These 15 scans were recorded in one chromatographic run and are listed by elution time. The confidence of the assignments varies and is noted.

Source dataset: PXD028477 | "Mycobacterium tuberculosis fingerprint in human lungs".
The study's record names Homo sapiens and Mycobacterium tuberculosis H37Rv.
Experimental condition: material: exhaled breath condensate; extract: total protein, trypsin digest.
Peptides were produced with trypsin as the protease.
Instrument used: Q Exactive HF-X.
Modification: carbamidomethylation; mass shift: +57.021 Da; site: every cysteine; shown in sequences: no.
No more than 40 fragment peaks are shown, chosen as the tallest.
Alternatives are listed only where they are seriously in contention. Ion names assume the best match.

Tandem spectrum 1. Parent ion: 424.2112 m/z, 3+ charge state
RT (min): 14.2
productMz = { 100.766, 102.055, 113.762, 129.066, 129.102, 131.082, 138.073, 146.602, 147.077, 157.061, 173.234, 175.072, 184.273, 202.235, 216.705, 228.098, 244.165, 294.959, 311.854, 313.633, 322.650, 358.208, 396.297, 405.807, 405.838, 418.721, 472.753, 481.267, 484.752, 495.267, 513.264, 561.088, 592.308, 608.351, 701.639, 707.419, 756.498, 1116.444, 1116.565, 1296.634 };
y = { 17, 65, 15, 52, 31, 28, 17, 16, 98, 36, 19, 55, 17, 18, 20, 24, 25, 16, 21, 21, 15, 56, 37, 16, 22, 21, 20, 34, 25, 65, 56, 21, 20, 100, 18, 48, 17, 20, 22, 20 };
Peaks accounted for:
* 608.351 = y6
* 147.077 = a2
* 495.267 = y5
* 358.208 = y4
* 513.264 = y10^2
* 175.072 = b2
* 129.066 = internal AG
* 707.419 = y7
* 157.061 = b2-H2O
* 481.267 = y10-CH4SO^2
* 129.102 = y1-H2O
* 484.752 = y9^2
* 244.165 = y2
* 228.098 = b3-H2O
Call: SSAGNM(ox)VIHGGPK
Posterior probability: 0.99
Formula: C52H87N17O18S | Mass error: -1.4 ppm | Bonds covered: 8 of 12 | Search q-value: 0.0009 | Protein: ESX-3 secretion system protein EccC3 (eccC3, P9WNA9) | Position in protein: 820-832

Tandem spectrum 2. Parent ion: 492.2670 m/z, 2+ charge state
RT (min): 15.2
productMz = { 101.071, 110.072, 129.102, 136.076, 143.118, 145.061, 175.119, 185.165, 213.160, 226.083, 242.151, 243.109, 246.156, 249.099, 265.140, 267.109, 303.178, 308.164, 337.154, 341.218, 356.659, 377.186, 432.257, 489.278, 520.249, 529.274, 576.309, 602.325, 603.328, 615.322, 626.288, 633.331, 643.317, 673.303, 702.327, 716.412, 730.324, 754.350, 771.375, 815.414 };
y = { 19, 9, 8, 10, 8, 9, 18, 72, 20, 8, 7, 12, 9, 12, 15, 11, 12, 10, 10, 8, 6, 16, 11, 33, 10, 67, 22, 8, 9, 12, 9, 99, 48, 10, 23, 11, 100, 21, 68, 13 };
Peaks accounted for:
* 185.165 = a2
* 771.375 = y7
* 529.274 = y5
* 643.317 = y6
* 754.350 = y7-NH3
* 213.160 = b2
* 101.071 = immonium Q
* 175.119 = y1
* 377.186 = y7-H2O^2
* 265.140 = y5^2
* 243.109 = internal QN
* 303.178 = y3
* 246.156 = y2
* 626.288 = y6-NH3
* 341.218 = b3
* 242.151 = internal IQ
Call: VIQNPEGAR
Posterior probability: 0.99
Formula: C41H70N14O14 | Mass error: -0.1 ppm | Bonds covered: 6 of 8 | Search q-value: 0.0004 | Protein: Hsp70 family protein (J8J21_20575, A0ABD4Q790) | Position in protein: 4-12

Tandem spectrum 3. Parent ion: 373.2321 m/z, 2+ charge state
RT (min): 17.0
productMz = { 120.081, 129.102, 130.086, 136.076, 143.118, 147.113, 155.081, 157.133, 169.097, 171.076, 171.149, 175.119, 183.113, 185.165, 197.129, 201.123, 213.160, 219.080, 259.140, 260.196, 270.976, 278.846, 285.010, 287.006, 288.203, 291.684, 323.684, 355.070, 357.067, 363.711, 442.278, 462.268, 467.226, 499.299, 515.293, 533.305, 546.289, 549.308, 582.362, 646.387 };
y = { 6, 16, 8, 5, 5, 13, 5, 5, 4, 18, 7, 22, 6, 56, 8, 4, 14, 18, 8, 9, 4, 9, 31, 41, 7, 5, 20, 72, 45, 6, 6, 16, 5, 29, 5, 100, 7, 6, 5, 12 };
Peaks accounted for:
* 533.305 = y5
* 185.165 = a2
* 175.119 = y1
* 462.268 = y4
* 213.160 = b2
* 646.387 = y6
* 259.140 = y2-NH3
* 515.293 = y5-H2O
Call: VIASVTR
Posterior probability: 0.95
Formula: C32H60N10O10 | Mass error: +0.3 ppm | Bonds covered: 4 of 6 | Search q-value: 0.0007 | Protein: Probable membrane protein (Rv0686, I6XVZ6) | Position in protein: 118-124

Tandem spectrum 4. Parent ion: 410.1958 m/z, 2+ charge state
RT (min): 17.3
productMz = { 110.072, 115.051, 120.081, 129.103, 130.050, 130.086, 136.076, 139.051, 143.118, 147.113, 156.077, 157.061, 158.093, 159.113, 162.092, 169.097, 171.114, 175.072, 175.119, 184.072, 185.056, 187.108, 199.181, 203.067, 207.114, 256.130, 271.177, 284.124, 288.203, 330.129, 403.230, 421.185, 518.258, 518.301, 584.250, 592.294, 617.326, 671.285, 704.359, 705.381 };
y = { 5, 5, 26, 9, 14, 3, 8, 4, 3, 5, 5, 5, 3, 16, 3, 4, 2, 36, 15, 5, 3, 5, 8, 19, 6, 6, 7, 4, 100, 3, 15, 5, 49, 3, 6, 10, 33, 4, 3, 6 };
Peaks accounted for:
* 288.203 = y2
* 518.258 = y4
* 175.072 = a2
* 617.326 = y5
* 203.067 = b2
* 159.113 = internal SV-CO
* 403.230 = y3
* 175.119 = y1
* 271.177 = y2-NH3
* 187.108 = internal SV
* 284.124 = b3-H2O
* 169.097 = internal SV-H2O
* 158.093 = y1-NH3
* 185.056 = b2-H2O
* 704.359 = y6
* 330.129 = internal VDD
Call: DSVDDIR
Posterior probability: 0.99
Formula: C32H54N10O15 | Mass error: +0.0 ppm | Bonds covered: 6 of 6 | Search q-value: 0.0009 | Protein: Calcium dodecin (secE2, Q6MX43) | Position in protein: 30-36

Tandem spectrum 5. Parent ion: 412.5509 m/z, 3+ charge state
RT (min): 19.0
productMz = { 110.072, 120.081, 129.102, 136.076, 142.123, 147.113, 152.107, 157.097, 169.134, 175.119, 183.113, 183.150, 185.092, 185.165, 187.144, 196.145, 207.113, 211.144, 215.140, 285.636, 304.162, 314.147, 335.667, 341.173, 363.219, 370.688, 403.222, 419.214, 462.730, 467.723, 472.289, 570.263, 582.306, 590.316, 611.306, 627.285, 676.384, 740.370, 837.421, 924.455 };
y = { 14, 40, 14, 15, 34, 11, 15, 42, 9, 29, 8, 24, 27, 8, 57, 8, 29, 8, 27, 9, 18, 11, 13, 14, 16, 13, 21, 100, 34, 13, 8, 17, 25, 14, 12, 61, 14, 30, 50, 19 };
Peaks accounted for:
* 419.214 = y7^2
* 627.285 = y5
* 187.144 = a2
* 837.421 = y7
* 157.097 = internal PS-CO
* 462.730 = y8^2
* 740.370 = y6
* 175.119 = y1
* 215.140 = b2
* 185.092 = internal PS
* 183.150 = internal PL-CO
* 924.455 = y8
* 304.162 = y2
* 570.263 = y4
* 341.173 = y9^3
* 110.072 = immonium H
* 370.688 = y6^2
* 314.147 = y5^2
* 285.636 = y4^2
* 211.144 = internal PL
Call: LTPSPLGHEER
Posterior probability: 0.99
Formula: C53H86N16O18 | Mass error: +0.2 ppm | Bonds covered: 8 of 10 | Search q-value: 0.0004 | Protein: Probable multifunctional mycocerosic acid synthase membrane-associated Mas (mas, I6Y231) | Position in protein: 1399-1409

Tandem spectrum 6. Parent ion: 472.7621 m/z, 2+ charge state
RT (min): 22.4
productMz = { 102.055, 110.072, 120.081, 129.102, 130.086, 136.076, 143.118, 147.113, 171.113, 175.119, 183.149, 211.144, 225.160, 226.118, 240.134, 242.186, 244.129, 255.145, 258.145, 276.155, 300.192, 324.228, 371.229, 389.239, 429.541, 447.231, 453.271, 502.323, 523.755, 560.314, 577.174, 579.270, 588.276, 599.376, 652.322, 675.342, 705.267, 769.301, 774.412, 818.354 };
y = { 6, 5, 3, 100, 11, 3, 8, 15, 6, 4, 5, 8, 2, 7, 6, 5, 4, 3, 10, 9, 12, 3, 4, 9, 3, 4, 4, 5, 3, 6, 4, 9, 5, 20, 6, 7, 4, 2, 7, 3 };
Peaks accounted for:
* 143.118 = a2
* 675.342 = y6
* 774.412 = y7
* 171.113 = b2
* 560.314 = y5
* 242.186 = a3
* 447.231 = y4
* 175.119 = y1
Call: AVVDLGSQR
Posterior probability: 0.90
Formula: C39H69N13O14 | Mass error: +1.0 ppm | Bonds covered: 5 of 8 | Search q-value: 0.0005 | Protein: NAD-specific glutamate dehydrogenase (gdh, O53203) | Position in protein: 379-387

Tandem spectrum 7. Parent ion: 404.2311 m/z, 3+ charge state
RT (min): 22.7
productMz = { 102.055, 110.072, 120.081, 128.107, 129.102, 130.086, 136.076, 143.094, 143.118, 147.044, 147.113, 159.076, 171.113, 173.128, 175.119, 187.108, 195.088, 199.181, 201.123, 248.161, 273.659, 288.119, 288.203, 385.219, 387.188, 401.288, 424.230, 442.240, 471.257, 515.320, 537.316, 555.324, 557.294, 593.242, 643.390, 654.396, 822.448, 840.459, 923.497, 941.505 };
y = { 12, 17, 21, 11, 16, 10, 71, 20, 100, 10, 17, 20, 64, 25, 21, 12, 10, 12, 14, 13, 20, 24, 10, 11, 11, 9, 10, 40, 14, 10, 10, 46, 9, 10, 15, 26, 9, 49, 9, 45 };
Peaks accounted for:
* 143.118 = a2
* 171.113 = b2
* 840.459 = y8
* 555.324 = y5
* 941.505 = y9
* 442.240 = y4
* 654.396 = y6
* 173.128 = internal VT-CO
* 288.119 = internal TGE
* 159.076 = internal TG
* 147.113 = y1
* 110.072 = immonium H
* 129.102 = y1-H2O
* 201.123 = internal VT
* 471.257 = y9^2
* 248.161 = y2
* 102.055 = immonium E
* 387.188 = internal VTGE
* 385.219 = y3
* 130.086 = y1-NH3
* 195.088 = internal GH
* 537.316 = y5-H2O
* 424.230 = y4-H2O
* 822.448 = y8-H2O
* 923.497 = y9-H2O
* 557.294 = b6
Call: VAVTGEVLGHTK
Posterior probability: 0.99
Formula: C53H91N15O17 | Mass error: -0.2 ppm | Bonds covered: 9 of 11 | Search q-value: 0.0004 | Protein: Large ribosomal subunit protein bL21 (rplU, P9WHC3) | Position in protein: 58-69

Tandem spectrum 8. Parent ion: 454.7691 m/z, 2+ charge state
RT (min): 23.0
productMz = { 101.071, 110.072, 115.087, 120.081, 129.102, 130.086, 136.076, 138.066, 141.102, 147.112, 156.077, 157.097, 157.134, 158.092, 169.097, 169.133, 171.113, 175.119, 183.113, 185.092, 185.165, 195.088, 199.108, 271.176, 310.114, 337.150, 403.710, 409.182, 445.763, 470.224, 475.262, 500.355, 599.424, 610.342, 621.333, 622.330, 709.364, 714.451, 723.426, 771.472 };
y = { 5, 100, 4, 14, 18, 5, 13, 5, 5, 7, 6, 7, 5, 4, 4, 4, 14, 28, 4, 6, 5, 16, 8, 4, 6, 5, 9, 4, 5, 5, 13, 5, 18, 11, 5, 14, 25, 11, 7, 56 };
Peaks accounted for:
* 110.072 = immonium H
* 771.472 = y7
* 175.119 = y1
* 599.424 = y5
* 195.088 = b2
* 714.451 = y6
* 310.114 = b3
* 621.333 = b6
* 500.355 = y4
* 445.763 = parent-H2O^2
* 158.092 = y1-NH3
* 271.176 = y2-NH3
* 409.182 = b4
Call: HGDVLVIR
Posterior probability: 0.99
Formula: C40H69N13O11 | Mass error: -0.3 ppm | Bonds covered: 6 of 7 | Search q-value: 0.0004 | Protein: Probable acyl-CoA dehydrogenase FadE6 (fadE6, P95228) | Position in protein: 130-137

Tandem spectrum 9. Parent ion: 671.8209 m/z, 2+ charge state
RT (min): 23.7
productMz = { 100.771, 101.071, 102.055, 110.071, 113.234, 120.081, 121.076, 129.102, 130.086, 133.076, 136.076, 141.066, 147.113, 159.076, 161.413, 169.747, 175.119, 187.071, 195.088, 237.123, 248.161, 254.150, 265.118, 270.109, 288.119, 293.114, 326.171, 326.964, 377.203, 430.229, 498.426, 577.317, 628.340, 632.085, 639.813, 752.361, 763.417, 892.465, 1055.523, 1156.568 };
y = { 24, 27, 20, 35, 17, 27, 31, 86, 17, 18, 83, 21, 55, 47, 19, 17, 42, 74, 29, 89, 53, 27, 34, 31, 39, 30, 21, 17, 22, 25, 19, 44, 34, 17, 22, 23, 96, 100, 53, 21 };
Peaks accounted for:
* 892.465 = y8
* 763.417 = y7
* 237.123 = internal TY-CO
* 129.102 = y1-H2O
* 136.076 = immonium Y
* 187.071 = b2
* 147.113 = y1
* 248.161 = y2
* 1055.523 = y9
* 159.076 = a2
* 577.317 = y5
* 288.119 = b3
* 265.118 = internal TY
* 270.109 = b3-H2O
* 293.114 = internal YE
* 377.203 = y3
* 1156.568 = y10
* 102.055 = immonium E
* 130.086 = y1-NH3
Call: GETYESVTVETK
Posterior probability: 0.99
Formula: C57H91N13O24 | Mass error: -2.0 ppm | Bonds covered: 8 of 11 | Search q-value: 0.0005 | Protein: Possible enoyl-CoA hydratase EchA21 (Enoyl hydrase) (Unsaturated acyl-CoA hydratase) (Crotonase) (echA21, P75019) | Position in protein: 2-13

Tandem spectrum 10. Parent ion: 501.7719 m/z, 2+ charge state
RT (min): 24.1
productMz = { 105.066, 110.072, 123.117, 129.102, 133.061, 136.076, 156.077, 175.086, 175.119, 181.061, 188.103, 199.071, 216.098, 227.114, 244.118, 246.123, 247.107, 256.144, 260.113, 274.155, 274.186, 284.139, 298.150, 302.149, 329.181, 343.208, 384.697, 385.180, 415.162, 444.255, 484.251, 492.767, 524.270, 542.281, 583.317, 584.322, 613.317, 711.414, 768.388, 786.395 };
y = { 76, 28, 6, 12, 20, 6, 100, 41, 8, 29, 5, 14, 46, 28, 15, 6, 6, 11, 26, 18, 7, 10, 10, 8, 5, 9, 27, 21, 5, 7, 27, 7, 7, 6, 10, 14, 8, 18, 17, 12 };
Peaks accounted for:
* 711.414 = y7
* 343.208 = y3
* 175.119 = y1
* 492.767 = parent-H2O^2
* 444.255 = y4
* 136.076 = immonium Y
Call: QYGPLTPAR
Posterior probability: 0.90
Formula: C45H71N13O13 | Mass error: -0.2 ppm | Bonds covered: 4 of 8 | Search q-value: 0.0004 | Protein: Serine/threonine-protein kinase PknD (pknD, P9WI79) | Position in protein: 106-114

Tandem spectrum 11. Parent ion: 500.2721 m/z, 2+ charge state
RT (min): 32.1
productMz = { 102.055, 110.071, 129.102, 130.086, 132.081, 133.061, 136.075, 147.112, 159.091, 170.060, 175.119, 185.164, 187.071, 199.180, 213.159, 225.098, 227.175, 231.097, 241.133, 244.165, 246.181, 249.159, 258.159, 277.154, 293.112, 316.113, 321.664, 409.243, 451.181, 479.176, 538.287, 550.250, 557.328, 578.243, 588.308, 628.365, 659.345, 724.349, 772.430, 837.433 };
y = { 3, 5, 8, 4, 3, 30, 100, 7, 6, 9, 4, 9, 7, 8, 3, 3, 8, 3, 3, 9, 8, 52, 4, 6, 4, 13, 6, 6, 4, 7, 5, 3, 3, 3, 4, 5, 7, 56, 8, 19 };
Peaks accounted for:
* 244.165 = y2
* 129.102 = y1-H2O
* 147.112 = y1
* 628.365 = y6
* 130.086 = y1-NH3
* 231.097 = a2
* 557.328 = y5
* 102.055 = a1
Call: EELAELAPK
Posterior probability: 0.90
Formula: C44H74N10O16 | Mass error: +1.2 ppm | Bonds covered: 4 of 8 | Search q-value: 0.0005 | Protein: Protein translocase subunit SecA 2 (secA2, P9WGP3) | Position in protein: 671-679
Further peaks fit a co-eluting peptide: YLGEEYVK [z=2] - y2 246.181, b2 277.154, y3 409.243, y4 538.287, y6 724.349, y7 837.433

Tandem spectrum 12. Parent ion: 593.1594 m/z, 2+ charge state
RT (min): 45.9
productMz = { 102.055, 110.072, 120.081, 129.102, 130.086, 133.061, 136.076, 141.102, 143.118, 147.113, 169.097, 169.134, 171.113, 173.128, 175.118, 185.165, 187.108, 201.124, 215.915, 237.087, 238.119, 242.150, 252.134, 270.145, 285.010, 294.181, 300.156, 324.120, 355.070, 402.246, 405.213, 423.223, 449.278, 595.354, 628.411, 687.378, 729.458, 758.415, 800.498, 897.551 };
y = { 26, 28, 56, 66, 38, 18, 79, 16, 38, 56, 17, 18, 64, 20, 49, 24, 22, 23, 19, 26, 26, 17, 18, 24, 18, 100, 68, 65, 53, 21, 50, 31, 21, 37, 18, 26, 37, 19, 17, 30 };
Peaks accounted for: -
Call: unassigned

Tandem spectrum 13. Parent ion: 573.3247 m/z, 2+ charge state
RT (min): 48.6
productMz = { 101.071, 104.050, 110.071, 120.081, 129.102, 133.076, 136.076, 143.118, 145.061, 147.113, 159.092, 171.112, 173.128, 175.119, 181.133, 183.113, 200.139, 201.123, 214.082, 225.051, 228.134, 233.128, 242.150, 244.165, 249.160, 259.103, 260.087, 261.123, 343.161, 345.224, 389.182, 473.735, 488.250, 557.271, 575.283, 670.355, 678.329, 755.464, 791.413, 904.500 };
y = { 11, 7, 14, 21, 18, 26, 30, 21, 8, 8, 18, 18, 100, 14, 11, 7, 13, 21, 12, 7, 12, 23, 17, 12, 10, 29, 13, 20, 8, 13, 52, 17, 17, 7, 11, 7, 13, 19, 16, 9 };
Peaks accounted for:
* 143.118 = a2
* 129.102 = y1-H2O
* 171.112 = b2
* 242.150 = b3
* 791.413 = y7
* 678.329 = y6
* 904.500 = y8
* 147.113 = y1
Call: GLALLTDTVDK
Posterior probability: 0.90
Formula: C50H88N12O18 | Mass error: +0.8 ppm | Bonds covered: 5 of 10 | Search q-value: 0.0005 | Protein: Uncharacterized protein Rv1708 (Rv1708, P9WLT1) | Position in protein: 220-230

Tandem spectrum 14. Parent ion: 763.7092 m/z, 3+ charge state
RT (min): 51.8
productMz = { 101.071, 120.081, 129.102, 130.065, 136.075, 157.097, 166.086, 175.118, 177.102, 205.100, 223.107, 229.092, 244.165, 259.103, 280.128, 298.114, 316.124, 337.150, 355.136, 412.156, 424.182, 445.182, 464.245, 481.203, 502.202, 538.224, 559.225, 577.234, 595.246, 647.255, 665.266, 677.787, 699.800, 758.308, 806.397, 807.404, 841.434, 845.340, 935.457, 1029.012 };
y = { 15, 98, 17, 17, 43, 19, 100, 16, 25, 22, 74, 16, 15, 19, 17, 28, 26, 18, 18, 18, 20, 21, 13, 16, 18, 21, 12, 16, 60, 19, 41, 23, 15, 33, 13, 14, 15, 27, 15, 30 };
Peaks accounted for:
* 120.081 = immonium F
* 136.075 = immonium Y
* 1029.012 = y17^2
* 205.100 = a2
* 175.118 = y1
* 841.434 = y14^2
* 101.071 = immonium Q
Call: TMNNFLDREQYGQYALAVR
Posterior probability: 0.60

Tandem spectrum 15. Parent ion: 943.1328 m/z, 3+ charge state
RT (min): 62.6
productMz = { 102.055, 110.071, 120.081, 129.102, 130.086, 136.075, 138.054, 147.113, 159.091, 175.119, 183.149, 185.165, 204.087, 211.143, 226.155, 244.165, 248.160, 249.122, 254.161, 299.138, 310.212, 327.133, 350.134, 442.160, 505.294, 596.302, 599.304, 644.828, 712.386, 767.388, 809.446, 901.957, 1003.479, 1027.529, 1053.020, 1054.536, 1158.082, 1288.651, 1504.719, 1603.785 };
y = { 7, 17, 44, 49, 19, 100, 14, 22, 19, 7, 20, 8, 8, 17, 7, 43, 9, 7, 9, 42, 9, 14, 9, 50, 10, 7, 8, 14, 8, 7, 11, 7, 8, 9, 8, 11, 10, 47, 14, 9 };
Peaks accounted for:
* 136.075 = immonium Y
* 442.160 = b3
* 129.102 = y1-H2O
* 1288.651 = y12
* 120.081 = immonium F
* 299.138 = a2
* 147.113 = y1
* 183.149 = internal PI-CO
* 130.086 = y1-NH3
* 110.071 = immonium H
* 211.143 = internal PI
* 644.828 = y12^2
* 1504.719 = y14
* 327.133 = b2
* 1054.536 = y10
* 1158.082 = y22^2
* 505.294 = y5
* 1603.785 = y15
* 350.134 = internal YDA
* 248.160 = y2
* 310.212 = internal PIV
* 1053.020 = y20^2
* 599.304 = internal PIVSSD
* 1003.479 = y19^2
* 596.302 = y11^2
* 767.388 = y7
Call: YYDAPIVSSDIVTDPHSSIFDSGLTK
Posterior probability: 0.90
Formula: C127H191N29O44 | Mass error: +5.9 ppm | Bonds covered: 14 of 25 | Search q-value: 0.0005 | Protein: Glyceraldehyde-3-phosphate dehydrogenase (gap, P9WN83) | Position in protein: 281-306